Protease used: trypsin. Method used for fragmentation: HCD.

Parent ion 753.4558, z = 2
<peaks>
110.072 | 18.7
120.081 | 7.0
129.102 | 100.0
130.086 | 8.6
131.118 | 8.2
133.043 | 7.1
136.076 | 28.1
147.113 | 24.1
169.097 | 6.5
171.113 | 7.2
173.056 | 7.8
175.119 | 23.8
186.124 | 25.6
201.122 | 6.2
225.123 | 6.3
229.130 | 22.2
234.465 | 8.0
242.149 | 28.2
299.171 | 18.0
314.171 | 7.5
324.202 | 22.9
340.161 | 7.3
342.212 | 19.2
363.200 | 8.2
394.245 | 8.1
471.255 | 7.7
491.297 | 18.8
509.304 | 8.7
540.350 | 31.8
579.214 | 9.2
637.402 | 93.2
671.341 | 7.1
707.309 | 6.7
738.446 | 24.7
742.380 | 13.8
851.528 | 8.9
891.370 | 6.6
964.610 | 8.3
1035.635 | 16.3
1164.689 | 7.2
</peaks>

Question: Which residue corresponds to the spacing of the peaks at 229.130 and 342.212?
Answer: Between the peaks lies a gap of 113.082, matching leucine or isoleucine (L/I), for which the residue mass is 113.084.

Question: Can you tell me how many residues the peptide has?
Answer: The peptide is 14 residues long.

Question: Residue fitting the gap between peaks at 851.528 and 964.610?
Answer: Between the peaks lies a gap of 113.082, matching leucine or isoleucine (L/I), for which the residue mass is 113.084.

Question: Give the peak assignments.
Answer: y1-H2O 129.102 | y1-NH3 130.086 | y1 147.113 | b2 229.130 | int LEA 314.171 | b3-H2O 324.202 | b3 342.212 | int PPPA 363.200 | int PPAK 394.245 | b4 471.255 | int PPPAK 491.297 | y5 540.350 | y6 637.402 | y7 738.446 | y8 851.528 | y9 964.610 | y11 1164.689

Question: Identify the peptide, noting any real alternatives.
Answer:
1) [Carbamyl]-GKLEAIITPPPAKK, 0.99

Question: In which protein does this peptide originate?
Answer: Core histone macro-H2A.1 (MACROH2A1, O75367), residues 122 to 135.

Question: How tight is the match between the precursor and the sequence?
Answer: m/z calculated: 753.4561. Resulting error: -0.4 ppm.

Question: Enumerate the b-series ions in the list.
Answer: b2, b3 and b4.